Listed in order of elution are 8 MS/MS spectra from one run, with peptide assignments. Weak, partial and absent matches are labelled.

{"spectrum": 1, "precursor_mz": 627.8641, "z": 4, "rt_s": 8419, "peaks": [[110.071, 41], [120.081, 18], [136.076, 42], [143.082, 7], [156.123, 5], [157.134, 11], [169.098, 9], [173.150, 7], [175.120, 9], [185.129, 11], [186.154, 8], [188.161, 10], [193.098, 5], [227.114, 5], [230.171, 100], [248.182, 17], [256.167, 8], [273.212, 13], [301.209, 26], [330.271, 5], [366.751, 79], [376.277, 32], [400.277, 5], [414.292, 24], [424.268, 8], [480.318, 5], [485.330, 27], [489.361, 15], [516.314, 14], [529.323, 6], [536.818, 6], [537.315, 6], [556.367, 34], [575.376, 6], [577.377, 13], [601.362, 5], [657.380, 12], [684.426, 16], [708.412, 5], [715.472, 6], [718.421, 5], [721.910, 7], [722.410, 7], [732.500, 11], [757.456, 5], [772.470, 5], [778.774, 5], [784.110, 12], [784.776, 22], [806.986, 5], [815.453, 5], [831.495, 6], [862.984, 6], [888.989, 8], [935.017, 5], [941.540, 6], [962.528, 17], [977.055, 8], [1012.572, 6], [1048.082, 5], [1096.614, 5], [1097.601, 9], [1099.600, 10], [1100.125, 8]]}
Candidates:
1) (tmt)-ALAAAGYDVEK(tmt)NN(deam)SRIK(tmt), probability 98%
Monoisotopic mass: 2507.4316 Da
Precursor error: -1.7 ppm
Backbone bonds with an ion: 12 of 16
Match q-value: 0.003
Peak annotations: 230.171 -> intact tag, 366.751 -> y4++, 136.076 -> Y immonium, 556.367 -> b4, 376.277 -> y1, 485.330 -> b3, 301.209 -> b1, 414.292 -> b2, 962.528 -> b8, 684.426 -> b6, 489.361 -> y2, 516.314 -> y9+++, 273.212 -> a1, 732.500 -> y4, 157.134 -> internal-LA-CO, 185.129 -> internal-LA, 888.989 -> b13++, 424.268 -> y5++, 256.167 -> internal-LAA, 977.055 -> y13++, 143.082 -> internal-AA, 715.472 -> y4-NH3, 941.540 -> y12++, 831.495 -> y10++, 1012.572 -> y14++, 1048.082 -> y15++

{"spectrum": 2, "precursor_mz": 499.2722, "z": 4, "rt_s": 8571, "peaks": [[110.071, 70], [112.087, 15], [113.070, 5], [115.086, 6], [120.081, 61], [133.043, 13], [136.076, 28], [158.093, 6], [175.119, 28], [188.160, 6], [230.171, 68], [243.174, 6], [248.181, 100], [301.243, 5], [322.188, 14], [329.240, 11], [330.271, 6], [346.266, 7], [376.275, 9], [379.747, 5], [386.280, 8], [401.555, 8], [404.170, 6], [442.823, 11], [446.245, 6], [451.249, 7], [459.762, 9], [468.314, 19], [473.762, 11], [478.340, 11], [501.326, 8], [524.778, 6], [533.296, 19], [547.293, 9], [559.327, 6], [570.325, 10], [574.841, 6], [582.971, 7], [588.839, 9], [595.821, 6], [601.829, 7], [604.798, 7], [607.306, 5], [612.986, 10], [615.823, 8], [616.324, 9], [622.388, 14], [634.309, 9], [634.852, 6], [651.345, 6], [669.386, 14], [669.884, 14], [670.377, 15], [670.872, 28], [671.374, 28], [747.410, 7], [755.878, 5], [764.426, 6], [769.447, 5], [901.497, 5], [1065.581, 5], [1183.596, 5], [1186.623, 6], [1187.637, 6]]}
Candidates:
1) (tmt)-VRPGFC(cam)FHLC(cam)SRAR as its M+2 isotope, probability 90%
Monoisotopic mass: 1991.0297 Da
Backbone bonds with an ion: 7 of 13
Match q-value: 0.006
Taxon: Mus musculus
Peak annotations: 110.071 -> H immonium, 230.171 -> intact tag, 120.081 -> F immonium, 175.119 -> y1, 468.314 -> b2-NH3, 112.087 -> R-NH3 immonium, 622.388 -> b4-NH3, 133.043 -> C(cam) immonium, 473.762 -> b6++, 329.240 -> b1, 616.324 -> b8++ M+1, 547.293 -> b7++, 615.823 -> b8++, 582.971 -> b12+++, 404.170 -> internal-C(cam)SR, 158.093 -> y1-NH3, 243.174 -> b2++, 607.306 -> b8-NH3++, 301.243 -> a1

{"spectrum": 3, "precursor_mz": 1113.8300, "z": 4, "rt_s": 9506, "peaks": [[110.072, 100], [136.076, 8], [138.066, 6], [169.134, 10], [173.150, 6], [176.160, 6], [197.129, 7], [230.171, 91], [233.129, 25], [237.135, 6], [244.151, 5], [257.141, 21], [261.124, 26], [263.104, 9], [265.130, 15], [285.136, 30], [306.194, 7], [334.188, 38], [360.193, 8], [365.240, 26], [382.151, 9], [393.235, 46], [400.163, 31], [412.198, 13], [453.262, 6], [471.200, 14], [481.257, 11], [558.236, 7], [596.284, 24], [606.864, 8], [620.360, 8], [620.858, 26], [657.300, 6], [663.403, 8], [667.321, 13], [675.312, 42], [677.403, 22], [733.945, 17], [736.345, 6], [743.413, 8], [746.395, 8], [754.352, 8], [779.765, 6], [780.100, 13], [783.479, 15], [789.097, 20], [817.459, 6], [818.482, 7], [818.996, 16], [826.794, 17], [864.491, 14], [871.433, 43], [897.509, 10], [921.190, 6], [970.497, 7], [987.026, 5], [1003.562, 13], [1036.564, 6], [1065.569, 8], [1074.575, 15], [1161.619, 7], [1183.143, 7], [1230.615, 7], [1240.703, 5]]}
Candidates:
1) (tmt)-YPNC(cam)AYK(tmt)TTQANK(tmt)HIIVAC(cam)EGNPYVPVHFDASV as its M+1 isotope, probability 80%
2) (tmt)-YPNC(cam)AYK(tmt)TTQANK(tmt)HIIVAC(cam)EGN(deam)PYVPVHFDASV, probability 5%
Taxon: Bos taurus
Peak annotations (top candidate): 110.072 -> H immonium, 230.171 -> intact tag, 393.235 -> b1, 871.433 -> y8, 675.312 -> y6, 334.188 -> internal-PVH, 400.163 -> internal-HFD, 365.240 -> a1, 596.284 -> internal-PVHFD, 789.097 -> b14+++, 826.794 -> b15+++, 1074.575 -> b22+++, 864.491 -> b16+++, 471.200 -> internal-HFDA, 667.321 -> internal-PVHFDA, 481.257 -> internal-PVHF, 897.509 -> b17+++, 360.193 -> internal-PYV, 136.076 -> Y immonium, 743.413 -> b13+++, 970.497 -> y9, 1183.143 -> b14++, 1230.615 -> y11, 921.190 -> b18+++, 1036.564 -> b21+++, 657.300 -> y6-H2O

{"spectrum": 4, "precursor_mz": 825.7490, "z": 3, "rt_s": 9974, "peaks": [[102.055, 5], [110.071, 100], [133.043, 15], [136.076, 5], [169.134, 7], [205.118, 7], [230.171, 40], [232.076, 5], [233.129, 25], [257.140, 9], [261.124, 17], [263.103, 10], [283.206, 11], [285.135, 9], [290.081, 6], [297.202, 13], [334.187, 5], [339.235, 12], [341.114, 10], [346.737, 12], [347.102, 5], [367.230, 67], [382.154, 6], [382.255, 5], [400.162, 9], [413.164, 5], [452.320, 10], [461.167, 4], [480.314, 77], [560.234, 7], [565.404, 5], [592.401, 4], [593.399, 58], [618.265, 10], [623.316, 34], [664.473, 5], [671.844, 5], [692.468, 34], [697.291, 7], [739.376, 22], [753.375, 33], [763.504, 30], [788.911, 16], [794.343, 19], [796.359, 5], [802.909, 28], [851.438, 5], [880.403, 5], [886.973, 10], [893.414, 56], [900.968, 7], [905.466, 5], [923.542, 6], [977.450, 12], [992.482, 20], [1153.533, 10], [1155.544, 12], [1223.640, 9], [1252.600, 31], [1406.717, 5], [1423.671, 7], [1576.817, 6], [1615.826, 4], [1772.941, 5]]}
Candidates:
1) (tmt)-HIIVAC(cam)EGNPYVPVHFDASV + a sodium ion in place of a proton (+21.982 Da) (site open), probability 90%
Taxon: Bos taurus
Peak annotations: 110.071 -> H immonium, 480.314 -> b2, 367.230 -> b1, 593.399 -> b3, 893.414 -> y8, 230.171 -> intact tag, 692.468 -> b4, 1252.600 -> y11, 763.504 -> b5, 233.129 -> internal-PY-CO, 992.482 -> y9, 261.124 -> internal-PY, 133.043 -> C(cam) immonium, 297.202 -> b3++, 339.235 -> a1, 346.737 -> b4++, 1155.544 -> y10, 452.320 -> a2, 618.265 -> internal-PVHFD(na), 257.140 -> internal-HF-CO, 1223.640 -> b9, 285.135 -> internal-HF, 1423.671 -> y13, 560.234 -> y5, 697.291 -> y6, 205.118 -> y2, 923.542 -> b6, 290.081 -> internal-C(cam)E, 413.164 -> y4, 232.076 -> internal-AC(cam), 382.255 -> b5++, 347.102 -> internal-C(cam)EG, 102.055 -> E immonium, 136.076 -> Y immonium, 565.404 -> a3, 334.187 -> internal-PVH, 796.359 -> y7, 664.473 -> a4

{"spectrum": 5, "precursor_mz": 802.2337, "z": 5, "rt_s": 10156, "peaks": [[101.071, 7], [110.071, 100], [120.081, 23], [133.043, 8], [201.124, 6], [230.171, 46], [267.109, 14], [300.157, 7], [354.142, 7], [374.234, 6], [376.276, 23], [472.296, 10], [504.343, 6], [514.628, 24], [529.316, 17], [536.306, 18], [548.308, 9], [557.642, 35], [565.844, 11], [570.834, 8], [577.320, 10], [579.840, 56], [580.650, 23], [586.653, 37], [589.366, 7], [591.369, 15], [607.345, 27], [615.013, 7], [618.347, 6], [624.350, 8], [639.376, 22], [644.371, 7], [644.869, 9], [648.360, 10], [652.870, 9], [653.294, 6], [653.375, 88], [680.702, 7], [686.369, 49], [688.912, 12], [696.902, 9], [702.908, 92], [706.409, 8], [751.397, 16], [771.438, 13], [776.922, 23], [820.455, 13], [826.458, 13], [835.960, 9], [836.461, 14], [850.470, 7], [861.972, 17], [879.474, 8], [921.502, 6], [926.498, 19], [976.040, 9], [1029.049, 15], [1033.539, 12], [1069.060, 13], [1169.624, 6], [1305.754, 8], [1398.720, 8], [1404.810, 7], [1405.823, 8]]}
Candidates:
1) (tmt)-C(cam)K(tmt)PVNTFVHESLADVQ(deam)AVC(cam)SQK(tmt)NVAC(cam)K(tmt), probability 95%
Monoisotopic mass: 4006.1250 Da
Precursor error: +1.8 ppm
Backbone bonds with an ion: 23 of 26
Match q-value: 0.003
Taxon: Bos taurus
Peak annotations: 110.071 -> H immonium, 702.908 -> b8++, 653.375 -> b7++, 579.840 -> b6++, 686.369 -> b14+++, 230.171 -> intact tag, 586.653 -> b11+++, 557.642 -> b10+++, 607.345 -> y3, 514.628 -> b9+++, 376.276 -> y1, 120.081 -> F immonium, 776.922 -> y9++, 926.498 -> y12++, 536.306 -> y2, 861.972 -> y11++, 529.316 -> b5++, 1029.049 -> b14++, 836.461 -> b10++ M+1, 267.109 -> internal-HE, 771.438 -> b9++, 1069.060 -> y15++, 820.455 -> y5, 826.458 -> y10++, 1033.539 -> y14++, 472.296 -> b4++, 644.869 -> b7-H2O++ M+1, 696.902 -> y8++, 835.960 -> b10++, 133.043 -> C(cam) immonium, 624.350 -> b12+++, 570.834 -> b6-H2O++, 1405.823 -> b8 M+1, 879.474 -> b11++, 706.409 -> y4, 300.157 -> internal-LAD, 589.366 -> y6++, 354.142 -> internal-HES, 1404.810 -> b8, 644.371 -> b7-H2O++, 101.071 -> Q immonium, 1169.624 -> b17-H2O++, 201.124 -> internal-SL, 374.234 -> b2++

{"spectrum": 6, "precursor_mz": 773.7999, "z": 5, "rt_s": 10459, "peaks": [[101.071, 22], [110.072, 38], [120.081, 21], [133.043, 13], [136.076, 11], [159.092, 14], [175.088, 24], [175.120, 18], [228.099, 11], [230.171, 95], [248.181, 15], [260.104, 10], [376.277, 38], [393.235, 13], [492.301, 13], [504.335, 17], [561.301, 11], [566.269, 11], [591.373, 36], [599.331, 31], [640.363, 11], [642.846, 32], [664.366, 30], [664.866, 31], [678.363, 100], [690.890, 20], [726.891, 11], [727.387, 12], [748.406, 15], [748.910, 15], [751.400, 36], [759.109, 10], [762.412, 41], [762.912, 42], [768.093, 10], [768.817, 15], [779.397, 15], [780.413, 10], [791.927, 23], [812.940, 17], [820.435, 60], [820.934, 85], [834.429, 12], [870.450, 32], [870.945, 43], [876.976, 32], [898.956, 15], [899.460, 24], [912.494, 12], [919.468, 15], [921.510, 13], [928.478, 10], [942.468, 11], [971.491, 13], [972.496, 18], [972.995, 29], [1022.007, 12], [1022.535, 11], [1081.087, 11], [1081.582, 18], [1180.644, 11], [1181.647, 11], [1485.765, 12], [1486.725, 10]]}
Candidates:
1) (tmt)-YVLTGRYDSAPATDGSGTALGW(ox)TVAWK(tmt)NNYR, probability 75%
Peak annotations: 678.363 -> b10++, 230.171 -> intact tag, 820.934 -> y11++ M+1, 820.435 -> y11++, 870.945 -> b14++ M+1, 762.912 -> b12++ M+1, 762.412 -> b12++, 876.976 -> y12++, 642.846 -> b9++, 870.450 -> b14++, 599.331 -> b8++, 899.460 -> b15++ M+1, 791.927 -> y10++, 690.890 -> y9++, 175.120 -> y1, 812.940 -> b13++, 898.956 -> b15++, 159.092 -> W immonium, 492.301 -> b2, 393.235 -> b1, 727.387 -> b11++ M+1, 912.494 -> y13++, 942.468 -> b16++, 1181.647 -> y7 M+1, 136.076 -> Y immonium, 726.891 -> b11++, 566.269 -> y4, 1180.644 -> y7, 640.363 -> y8++

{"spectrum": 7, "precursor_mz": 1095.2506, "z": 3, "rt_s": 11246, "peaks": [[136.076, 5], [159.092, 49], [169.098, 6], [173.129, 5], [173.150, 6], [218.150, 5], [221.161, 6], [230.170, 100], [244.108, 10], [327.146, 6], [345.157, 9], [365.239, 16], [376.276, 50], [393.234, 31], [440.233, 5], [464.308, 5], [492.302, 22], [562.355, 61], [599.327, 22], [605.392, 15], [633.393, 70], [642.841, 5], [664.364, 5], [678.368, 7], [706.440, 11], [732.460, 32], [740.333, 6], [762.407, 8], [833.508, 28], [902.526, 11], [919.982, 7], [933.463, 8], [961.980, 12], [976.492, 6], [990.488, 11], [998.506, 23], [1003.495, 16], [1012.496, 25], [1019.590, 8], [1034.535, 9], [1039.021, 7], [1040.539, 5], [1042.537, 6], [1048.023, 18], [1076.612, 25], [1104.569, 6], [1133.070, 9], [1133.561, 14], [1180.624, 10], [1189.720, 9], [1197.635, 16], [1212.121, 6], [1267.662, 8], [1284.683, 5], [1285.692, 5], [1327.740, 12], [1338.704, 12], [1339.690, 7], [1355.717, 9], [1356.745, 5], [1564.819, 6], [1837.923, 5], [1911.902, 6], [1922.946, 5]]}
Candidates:
1) (tmt)-YVLTGRYDSAPATD(-h2o)GSGTALGWTVAWK(tmt), probability 50%
2) (tmt)-YVLTGRYDSAPAT(-h2o)DGSGTALGWTVAWK(tmt), probability 20%
3) (tmt)-YVLTGRYDSAPATDGS(-h2o)GTALGWTVAWK(tmt), probability 15%
Taxon: Streptomyces avidinii
Peak annotations (top candidate): 230.170 -> intact tag, 633.393 -> y3, 562.355 -> y2, 376.276 -> y1, 159.092 -> W immonium, 732.460 -> y4, 393.234 -> b1, 833.508 -> y5, 1076.612 -> y7, 1012.496 -> b18++, 599.327 -> b8++, 492.302 -> b2, 1048.023 -> b19++, 1197.635 -> b8, 1003.495 -> b18-H2O++, 365.239 -> a1, 605.392 -> b3, 961.980 -> b17++, 1338.704 -> b10-NH3, 902.526 -> b6-NH3, 706.440 -> b4, 244.108 -> internal-GW, 1180.624 -> b8-NH3, 1355.717 -> b10, 345.157 -> internal-GWT, 1133.070 -> b21++, 1267.662 -> b9-NH3, 762.407 -> b12++, 1019.590 -> y6, 933.463 -> b16++, 678.368 -> b10++, 1039.021 -> b19-H2O++, 1104.569 -> b20++, 327.146 -> internal-GWT-H2O, 169.098 -> internal-AP, 136.076 -> Y immonium, 1922.946 -> b17, 642.841 -> b9++, 464.308 -> a2, 1285.692 -> b9 M+1, 1284.683 -> b9

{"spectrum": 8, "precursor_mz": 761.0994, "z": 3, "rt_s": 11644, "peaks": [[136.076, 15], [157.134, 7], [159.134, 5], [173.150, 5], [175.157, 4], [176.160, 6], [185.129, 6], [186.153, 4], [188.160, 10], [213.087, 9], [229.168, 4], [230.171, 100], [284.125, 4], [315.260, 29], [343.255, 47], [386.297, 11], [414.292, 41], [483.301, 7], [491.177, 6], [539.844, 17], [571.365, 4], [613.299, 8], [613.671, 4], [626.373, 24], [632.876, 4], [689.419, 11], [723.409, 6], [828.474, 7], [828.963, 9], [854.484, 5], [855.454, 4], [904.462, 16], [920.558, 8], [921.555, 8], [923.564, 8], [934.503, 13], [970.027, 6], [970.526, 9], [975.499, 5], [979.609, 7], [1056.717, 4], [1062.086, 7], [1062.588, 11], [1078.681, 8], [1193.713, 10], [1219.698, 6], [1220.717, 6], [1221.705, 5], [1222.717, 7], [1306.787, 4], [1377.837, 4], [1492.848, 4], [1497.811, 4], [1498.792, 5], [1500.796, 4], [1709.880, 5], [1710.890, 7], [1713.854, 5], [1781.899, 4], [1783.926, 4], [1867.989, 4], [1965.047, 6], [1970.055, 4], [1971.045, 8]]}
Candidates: none found

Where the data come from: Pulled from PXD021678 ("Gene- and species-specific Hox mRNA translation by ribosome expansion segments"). Organism: Mus musculus. The study asks how a stem-loop in the 5' UTR of mouse Hoxa9 mRNA recruits ribosomes through rRNA expansion segment ES9S. RNA-protein complexes were pulled down with 4xS1m-aptamer fusion RNAs (Hoxa9 elements P3 and P4 in C3H/10T1/2 cell lysate; Hoxa9 IRES180 and an unrelated viral IRES in E11.5 embryo lysate) against an aptamer-only control, and quantified by TMT 6plex. Recorded for this sample: strain: C3H/10T1/2; material: cell lysate; extract: 4xS1m aptamer RNA pulldown, RNase A eluate. The protein sample was treated with trypsin for digestion. MS/MS on LTQ Orbitrap Elite, fragmentation by HCD.